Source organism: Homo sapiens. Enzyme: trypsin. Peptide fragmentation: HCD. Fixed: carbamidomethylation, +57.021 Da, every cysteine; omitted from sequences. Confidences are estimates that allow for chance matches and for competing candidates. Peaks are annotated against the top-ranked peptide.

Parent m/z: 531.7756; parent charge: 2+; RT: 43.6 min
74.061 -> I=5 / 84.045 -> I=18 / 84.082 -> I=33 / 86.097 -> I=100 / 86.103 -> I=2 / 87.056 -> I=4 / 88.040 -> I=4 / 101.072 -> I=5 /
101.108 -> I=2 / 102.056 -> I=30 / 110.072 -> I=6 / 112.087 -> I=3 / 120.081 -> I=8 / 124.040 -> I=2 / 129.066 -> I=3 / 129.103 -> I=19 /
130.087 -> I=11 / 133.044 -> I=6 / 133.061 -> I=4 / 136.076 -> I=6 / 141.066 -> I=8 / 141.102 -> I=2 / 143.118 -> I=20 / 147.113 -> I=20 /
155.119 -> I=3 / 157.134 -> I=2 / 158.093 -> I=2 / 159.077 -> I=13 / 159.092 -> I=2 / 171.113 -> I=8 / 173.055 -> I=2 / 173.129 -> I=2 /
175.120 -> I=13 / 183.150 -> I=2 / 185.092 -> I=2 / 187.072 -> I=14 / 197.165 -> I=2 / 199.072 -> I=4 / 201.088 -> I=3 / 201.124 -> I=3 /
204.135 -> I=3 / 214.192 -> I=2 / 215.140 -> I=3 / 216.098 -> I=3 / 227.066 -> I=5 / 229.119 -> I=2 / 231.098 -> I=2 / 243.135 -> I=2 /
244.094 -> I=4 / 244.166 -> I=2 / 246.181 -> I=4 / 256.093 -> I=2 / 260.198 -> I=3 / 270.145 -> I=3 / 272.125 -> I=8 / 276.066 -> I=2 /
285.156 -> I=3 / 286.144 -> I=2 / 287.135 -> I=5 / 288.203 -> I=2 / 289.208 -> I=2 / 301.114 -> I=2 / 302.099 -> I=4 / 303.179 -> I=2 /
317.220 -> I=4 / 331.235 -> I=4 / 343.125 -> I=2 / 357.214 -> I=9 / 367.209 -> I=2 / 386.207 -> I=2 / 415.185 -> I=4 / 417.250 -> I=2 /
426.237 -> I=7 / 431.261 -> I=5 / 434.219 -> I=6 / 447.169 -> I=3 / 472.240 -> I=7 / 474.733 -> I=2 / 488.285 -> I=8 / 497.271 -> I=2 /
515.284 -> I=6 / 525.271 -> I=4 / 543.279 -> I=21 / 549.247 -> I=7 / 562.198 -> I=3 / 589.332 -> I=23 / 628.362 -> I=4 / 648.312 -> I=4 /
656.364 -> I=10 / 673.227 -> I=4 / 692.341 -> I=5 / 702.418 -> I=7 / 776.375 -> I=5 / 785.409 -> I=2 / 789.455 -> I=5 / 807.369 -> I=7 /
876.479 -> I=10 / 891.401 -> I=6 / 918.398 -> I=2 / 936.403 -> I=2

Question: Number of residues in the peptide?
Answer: Its length is 10 residues.

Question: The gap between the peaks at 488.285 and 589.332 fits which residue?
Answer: A gap of 101.047 fits threonine (T), residue mass 101.048.

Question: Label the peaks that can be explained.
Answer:
y1: 175.120
y3: 417.250
y4: 488.285
y5: 589.332
y6: 702.418
y7: 789.455
y8: 876.479
b2: 187.072
y1-17: 158.093
y2-17: 287.135
b3-18: 256.093
b4-18: 343.125
a2: 159.077
immonium T: 74.061
immonium E-18: 84.045
immonium L/I: 86.097
immonium E: 102.056
immonium R-17: 112.087

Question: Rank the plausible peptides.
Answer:
  GESSLTALER (0.99)

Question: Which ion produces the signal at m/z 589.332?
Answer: m/z 589.332 is due to y5, that is, the last 5 residues (TALER), charge 1+.

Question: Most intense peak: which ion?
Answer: m/z: 86.097 | Ion: immonium L/I | Description: the immonium ion of leucine or isoleucine

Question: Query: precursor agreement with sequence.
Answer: The calculated m/z is 531.7749, so the error is +1.3 ppm.

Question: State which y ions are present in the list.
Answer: y1, y3, y4, y5, y6, y7 and y8.